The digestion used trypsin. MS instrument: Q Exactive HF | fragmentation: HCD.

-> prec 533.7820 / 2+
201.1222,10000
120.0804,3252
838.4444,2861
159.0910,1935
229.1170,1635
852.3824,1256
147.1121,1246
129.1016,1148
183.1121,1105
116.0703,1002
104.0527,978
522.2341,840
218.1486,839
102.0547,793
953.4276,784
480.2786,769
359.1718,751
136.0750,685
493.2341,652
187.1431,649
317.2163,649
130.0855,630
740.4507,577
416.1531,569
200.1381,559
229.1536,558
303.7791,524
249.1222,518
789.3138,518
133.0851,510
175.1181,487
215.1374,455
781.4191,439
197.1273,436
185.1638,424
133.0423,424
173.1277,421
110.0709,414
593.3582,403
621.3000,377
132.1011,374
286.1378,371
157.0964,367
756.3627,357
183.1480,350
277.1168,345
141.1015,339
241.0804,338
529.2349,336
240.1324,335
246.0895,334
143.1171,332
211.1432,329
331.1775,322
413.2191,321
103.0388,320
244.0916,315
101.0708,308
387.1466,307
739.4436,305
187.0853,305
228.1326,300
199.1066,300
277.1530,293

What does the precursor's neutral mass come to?
1065.549 Da, calculated as (m/z − 1.00728) × 2.

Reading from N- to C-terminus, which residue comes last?
Lysine, i.e. K.

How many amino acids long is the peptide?
10 residues.

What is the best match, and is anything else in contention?
1) DLGGMLYVAK (high, 99%)

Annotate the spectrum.
147.1121  y1 +K
218.1486  y2 +A
317.2163  y3 +V
480.2786  y4 +Y
593.3582  y5 +L
781.4191  y7 +GM
838.4444  y8 +G
229.1170  b2 +DL
286.1378  b3 +G
129.1016  y1-H2O
130.0855  y1-NH3
200.1381  y2-H2O
201.1222  a2
228.1326  int. LGG
246.0895  int. GGM
277.1530  int. LY
359.1718  int. LGGM
104.0527  immonium M
136.0750  immonium Y

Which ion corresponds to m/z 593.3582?
The ion y5 accounts for m/z 593.3582: the last 5 residues (LYVAK), charge 1+.

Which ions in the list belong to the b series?
b2 and b3.

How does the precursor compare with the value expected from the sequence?
The calculated m/z equals 533.7837; accordingly, the error equals -3.2 ppm.

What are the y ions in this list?
y1, y2, y3, y4, y5, y7 and y8.